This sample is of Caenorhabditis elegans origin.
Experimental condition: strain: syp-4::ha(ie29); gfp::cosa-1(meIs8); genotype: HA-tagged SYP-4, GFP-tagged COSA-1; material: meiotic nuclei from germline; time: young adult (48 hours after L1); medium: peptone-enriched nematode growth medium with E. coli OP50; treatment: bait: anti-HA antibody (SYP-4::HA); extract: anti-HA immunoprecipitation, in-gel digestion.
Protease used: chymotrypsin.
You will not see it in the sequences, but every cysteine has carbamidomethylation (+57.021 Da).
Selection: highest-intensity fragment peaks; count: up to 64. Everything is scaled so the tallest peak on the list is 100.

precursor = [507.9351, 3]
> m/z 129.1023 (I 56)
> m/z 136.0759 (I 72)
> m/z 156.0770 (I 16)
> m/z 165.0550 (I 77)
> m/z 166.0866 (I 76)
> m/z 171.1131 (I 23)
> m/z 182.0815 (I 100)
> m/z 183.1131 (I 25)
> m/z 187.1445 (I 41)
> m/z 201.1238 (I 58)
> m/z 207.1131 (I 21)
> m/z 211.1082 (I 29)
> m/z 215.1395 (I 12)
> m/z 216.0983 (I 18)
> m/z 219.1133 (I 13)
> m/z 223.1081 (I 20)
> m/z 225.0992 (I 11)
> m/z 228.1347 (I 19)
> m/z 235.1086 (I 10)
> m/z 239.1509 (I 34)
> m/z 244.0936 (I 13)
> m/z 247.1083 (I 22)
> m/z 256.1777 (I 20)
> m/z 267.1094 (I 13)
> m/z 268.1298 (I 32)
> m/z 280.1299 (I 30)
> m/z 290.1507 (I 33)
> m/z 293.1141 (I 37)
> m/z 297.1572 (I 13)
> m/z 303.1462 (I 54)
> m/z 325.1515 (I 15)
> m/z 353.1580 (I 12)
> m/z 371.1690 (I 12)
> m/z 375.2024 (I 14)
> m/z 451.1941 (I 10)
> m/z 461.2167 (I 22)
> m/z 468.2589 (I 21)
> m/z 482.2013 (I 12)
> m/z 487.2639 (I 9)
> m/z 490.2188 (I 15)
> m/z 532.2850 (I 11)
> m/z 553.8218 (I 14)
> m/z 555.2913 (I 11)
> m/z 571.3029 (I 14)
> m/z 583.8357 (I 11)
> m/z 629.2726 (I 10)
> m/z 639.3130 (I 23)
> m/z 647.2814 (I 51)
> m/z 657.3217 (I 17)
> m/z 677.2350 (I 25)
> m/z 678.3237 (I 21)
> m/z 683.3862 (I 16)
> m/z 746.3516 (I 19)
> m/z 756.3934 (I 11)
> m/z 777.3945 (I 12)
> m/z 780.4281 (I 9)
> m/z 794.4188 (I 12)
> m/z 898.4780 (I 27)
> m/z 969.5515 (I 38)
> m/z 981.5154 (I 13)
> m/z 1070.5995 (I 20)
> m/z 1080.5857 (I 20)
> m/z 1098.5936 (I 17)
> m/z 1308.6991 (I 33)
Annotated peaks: y1 +Y at 182.0815 | b2 +VR at 256.1777 | b4 +PD at 468.2589 | b5 +S at 555.2913 | b6 +K at 683.3862 | b8 +SQ at 898.4780 | b10 +VT at 1098.5936 | y2-H2O at 293.1141 | b2-NH3 at 239.1509 | b10-H2O at 1080.5857 | a10 at 1070.5995 | Imm-Y at 136.0759
Plausible peptides:
* VRPDSKSQVTIEY (0.99)
PTMs: none
Chemical formula: C66H108N18O23
Precursor error: -0.0 ppm
Matched intensity: 25%
Backbone bonds with an ion: 7 of 12
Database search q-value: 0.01
Protein: Probable S-adenosylmethionine synthase 1 (sams-1, O17680)
Residues: 163-175
Species: Caenorhabditis elegans
Neutral mass: 1520.783 Da